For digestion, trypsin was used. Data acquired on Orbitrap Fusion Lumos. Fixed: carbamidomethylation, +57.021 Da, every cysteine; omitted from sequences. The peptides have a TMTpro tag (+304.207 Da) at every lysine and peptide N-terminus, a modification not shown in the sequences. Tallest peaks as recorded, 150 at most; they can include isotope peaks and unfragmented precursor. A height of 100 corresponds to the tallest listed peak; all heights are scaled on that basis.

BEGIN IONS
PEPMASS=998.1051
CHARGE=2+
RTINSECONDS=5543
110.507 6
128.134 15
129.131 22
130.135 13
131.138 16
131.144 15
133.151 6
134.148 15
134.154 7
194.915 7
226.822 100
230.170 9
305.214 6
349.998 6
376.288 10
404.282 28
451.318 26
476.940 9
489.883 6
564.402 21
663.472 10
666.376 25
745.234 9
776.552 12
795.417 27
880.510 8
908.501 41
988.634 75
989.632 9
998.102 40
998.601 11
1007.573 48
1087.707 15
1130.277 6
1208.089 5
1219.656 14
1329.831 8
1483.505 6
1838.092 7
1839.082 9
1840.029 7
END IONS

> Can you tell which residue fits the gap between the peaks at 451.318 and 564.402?
The gap comes to 113.084. The residue that fits is leucine or isoleucine (L/I), residue mass 113.084.

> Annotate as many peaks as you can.
y1 +K	451.318
y2 +L	564.402
y3 +V	663.472
y4 +L	776.552
y6 +PD	988.634
y7 +V	1087.707
y9 +EI	1329.831
b1 +V	404.282
b3 +FD	666.376
b4 +E	795.417
b5 +I	908.501
b6 +V	1007.573
b8 +PD	1219.656
a1	376.288
a5	880.510
p^2+	998.102
intact tag	305.214
reporter	128.134
reporter	129.131
reporter	130.135
reporter	131.138
reporter	131.144
reporter	133.151
reporter	134.148
reporter	134.154
y6 M+1	989.632
p^2+ M+1	998.601

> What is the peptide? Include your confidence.
1) VFDEIVPDLVLK (secure, 99%)

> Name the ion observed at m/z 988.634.
m/z 988.634, ion y6, the last 6 residues (PDLVLK), charge 1+.

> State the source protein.
Type III pantothenate kinase (coaX, Q6MHI0), residues 235 to 246.

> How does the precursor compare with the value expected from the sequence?
By calculation the m/z is 998.1047, which means an error of +0.4 ppm.

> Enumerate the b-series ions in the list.
b1, b3, b4, b5, b6 and b8.